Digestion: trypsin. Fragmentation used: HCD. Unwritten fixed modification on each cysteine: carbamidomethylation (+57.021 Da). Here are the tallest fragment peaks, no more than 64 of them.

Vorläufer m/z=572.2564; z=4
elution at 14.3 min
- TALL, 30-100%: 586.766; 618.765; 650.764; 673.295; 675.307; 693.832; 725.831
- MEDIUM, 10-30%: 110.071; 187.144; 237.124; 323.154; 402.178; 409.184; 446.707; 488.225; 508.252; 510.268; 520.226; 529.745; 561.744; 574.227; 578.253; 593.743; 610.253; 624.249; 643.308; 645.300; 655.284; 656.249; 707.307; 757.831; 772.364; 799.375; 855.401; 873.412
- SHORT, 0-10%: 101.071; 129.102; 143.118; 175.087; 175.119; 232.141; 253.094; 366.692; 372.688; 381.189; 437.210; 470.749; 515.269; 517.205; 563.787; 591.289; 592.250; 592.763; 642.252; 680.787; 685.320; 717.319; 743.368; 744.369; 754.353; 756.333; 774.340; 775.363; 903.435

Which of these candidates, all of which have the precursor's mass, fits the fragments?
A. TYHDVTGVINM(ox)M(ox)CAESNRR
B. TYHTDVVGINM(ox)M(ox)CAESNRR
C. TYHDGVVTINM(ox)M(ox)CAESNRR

Choice C (TYHDGVVTINM(ox)M(ox)CAESNRR). Matched b and y ions by option: 13 for A, 11 for B and 15 for C.

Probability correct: 99%
Peak annotations:
110.071	imm. H
175.119	y1
237.124	a2
366.692	y6^2
402.178	b3
409.184	internal HDGV
437.210	b8^2
446.707	y7^2
488.225	y8-CH4SO^2
515.269	y4-NH3
517.205	b4
520.226	y8^2
561.744	y9-CH4SO^2
574.227	b5
593.743	y9^2
618.765	y10-CH4SO^2
642.252	y10-NH3^2
645.300	a6
650.764	y10^2
655.284	b6-H2O
673.295	b6
675.307	y11-CH4SO^2
707.307	y11^2
725.831	y12-CH4SO^2
744.369	a7
754.353	b7-H2O
757.831	y12^2
772.364	b7
855.401	b8-H2O
873.412	b8